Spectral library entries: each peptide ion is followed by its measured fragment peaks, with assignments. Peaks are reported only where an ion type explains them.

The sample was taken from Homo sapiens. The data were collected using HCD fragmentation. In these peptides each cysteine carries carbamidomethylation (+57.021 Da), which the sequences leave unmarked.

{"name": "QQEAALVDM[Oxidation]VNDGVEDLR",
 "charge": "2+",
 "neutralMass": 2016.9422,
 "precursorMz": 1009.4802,
 "Mz": [175.119, 239.115, 240.097, 288.202, 368.157, 369.140, 440.178, 510.230, 511.213, 528.236, 532.268, 624.298, 688.361, 803.383, 917.432, 1000.467, 1099.537, 1163.531, 1260.559, 1278.561, 1313.622, 1377.610, 1473.668, 1490.702, 1561.763, 1761.817],
 "rel": [269, 112, 352, 537, 115, 391, 837, 103, 999, 106, 125, 333, 696, 155, 521, 590, 151, 135, 104, 985, 285, 660, 122, 602, 167, 171],
 "annotation": ["y1", "b2-H2O", "b2-NH3", "y2", "b3-H2O", "b3-NH3", "b4-NH3", "b5-H2O", "b5-NH3", "b5", "y4", "b6-NH3", "y6", "y7", "y8", "precursor-H2O 2+", "y10-CH4SO", "y10", "y11-H2O", "y11", "y12-CH4SO", "y12", "y13-NH3", "y13", "y14", "y16"]}
P(correct): 0.99

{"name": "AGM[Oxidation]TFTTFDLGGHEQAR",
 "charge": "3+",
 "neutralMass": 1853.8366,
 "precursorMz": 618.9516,
 "Mz": [120.081, 175.119, 221.128, 231.113, 249.123, 276.102, 320.662, 374.215, 377.683, 434.224, 503.256, 640.315, 697.335, 754.358, 867.442, 982.469, 1129.539, 1230.586, 1331.627],
 "rel": [999, 493, 387, 284, 188, 162, 174, 188, 212, 264, 166, 169, 280, 830, 567, 534, 248, 223, 197],
 "annotation": ["immonium F", "y1", "int(TF-CO)", "int(TF-H2O)", "int(TF)", "b3", "y5 2+", "y3", "y7 2+", "y8 2+", "y4", "y5", "y6", "y7", "y8", "y9", "y10", "y11", "y12"]}
P(correct): 0.99

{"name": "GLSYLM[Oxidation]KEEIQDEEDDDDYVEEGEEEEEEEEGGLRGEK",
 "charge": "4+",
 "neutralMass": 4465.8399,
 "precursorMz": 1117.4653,
 "Mz": [136.076, 143.118, 171.113, 223.108, 240.135, 241.082, 244.093, 245.077, 251.103, 258.145, 259.093, 276.138, 333.178, 346.088, 403.199, 461.116, 716.406, 845.447, 903.390, 938.473, 967.912, 968.411, 974.491, 1032.431, 1067.509, 1081.967, 1103.532, 1163.497, 1180.593, 1232.574, 1361.623, 1393.551, 1458.075, 1490.658, 1619.713, 1805.773, 1806.773],
 "rel": [621, 999, 440, 321, 347, 311, 243, 230, 236, 386, 437, 307, 251, 308, 340, 246, 658, 407, 288, 234, 240, 315, 313, 497, 687, 358, 301, 328, 397, 272, 348, 347, 262, 289, 266, 247, 311],
 "annotation": ["immonium Y", "a2", "b2", "int(SY-CO)", "b3-H2O", "int(EE-H2O)", "int(QD)", "int(DE)", "int(SY)", "b3", "int(EE)", "int(M[Oxidation]K)", "y3", "int(DDD)", "b4-H2O", "int(DDDD)", "y7", "y8", "y16 2+", "b8", "y17 2+", "y17 2+ isotope", "y9", "y18 2+", "b9", "y19 2+", "y10", "y20 2+", "b10", "y11", "y12", "y24 2+", "y25 2+", "y13", "y14", "y16", "y16 isotope"]}
P(correct): 0.99